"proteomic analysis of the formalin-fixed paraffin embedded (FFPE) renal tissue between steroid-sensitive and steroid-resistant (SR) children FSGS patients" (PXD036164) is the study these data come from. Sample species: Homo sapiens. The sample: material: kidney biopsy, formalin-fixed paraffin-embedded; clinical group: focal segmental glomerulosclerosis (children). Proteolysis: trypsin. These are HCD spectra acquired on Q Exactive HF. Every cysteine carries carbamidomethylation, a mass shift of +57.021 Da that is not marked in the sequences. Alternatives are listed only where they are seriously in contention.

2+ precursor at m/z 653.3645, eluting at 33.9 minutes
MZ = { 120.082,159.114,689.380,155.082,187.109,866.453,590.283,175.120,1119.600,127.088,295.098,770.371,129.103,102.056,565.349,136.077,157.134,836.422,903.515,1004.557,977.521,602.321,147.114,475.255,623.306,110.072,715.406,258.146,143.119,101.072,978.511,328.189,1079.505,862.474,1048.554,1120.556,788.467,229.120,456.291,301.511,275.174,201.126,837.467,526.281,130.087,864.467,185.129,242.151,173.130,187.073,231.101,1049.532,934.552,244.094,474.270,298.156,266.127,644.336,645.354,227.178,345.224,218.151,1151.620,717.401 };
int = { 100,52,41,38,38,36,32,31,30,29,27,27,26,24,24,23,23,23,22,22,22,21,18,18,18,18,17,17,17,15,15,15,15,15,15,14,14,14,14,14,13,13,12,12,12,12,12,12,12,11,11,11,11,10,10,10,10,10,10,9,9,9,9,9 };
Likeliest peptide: no reliable match